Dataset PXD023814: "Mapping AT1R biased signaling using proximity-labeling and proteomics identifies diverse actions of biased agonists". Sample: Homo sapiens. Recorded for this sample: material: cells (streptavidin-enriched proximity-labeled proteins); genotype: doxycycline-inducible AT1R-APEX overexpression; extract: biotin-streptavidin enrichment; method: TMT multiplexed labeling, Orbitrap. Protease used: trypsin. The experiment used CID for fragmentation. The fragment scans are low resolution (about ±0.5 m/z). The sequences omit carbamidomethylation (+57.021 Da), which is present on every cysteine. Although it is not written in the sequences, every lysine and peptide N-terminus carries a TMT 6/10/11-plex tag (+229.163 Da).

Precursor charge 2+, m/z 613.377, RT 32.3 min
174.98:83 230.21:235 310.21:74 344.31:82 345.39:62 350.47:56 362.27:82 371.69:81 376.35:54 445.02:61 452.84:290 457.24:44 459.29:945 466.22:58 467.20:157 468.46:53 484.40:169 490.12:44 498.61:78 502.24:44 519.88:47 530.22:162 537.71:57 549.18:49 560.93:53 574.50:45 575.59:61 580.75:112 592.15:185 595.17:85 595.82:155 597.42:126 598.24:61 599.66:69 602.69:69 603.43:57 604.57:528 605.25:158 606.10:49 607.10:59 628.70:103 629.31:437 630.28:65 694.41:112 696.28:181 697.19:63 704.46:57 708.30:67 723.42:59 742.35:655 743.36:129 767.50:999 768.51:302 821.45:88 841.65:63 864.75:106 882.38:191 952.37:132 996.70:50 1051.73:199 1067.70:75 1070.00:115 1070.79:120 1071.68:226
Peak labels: y7 (767.50), b2 (459.29), b5 (742.35), p-H2O++ (604.57), b4 (629.31), y7 iso1 (768.51), b8 (1051.73), y8 (882.38), y6 (696.28), y4 (484.40), b3 (530.22), y4-NH3 (467.20), b7 (952.37), b5 iso1 (743.36), y5 (597.42), b6-H2O (821.45), y1 (174.98), b1 (344.31), b4 iso1 (630.28), y6 iso1 (697.19), y5 iso1 (598.24), a3 (502.24)
Peptide matches:
- NDAVLPLVR (confidence 99%)
PTMs: only the fixed ones | Molecular formula: C52[13C]4H97N14[15N]O15 | Share of listed intensity explained: 61% | Backbone bonds with an ion: 7 of 8 | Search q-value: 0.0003 | Protein match: Ras GTPase-activating protein 2 (RASA2, Q15283)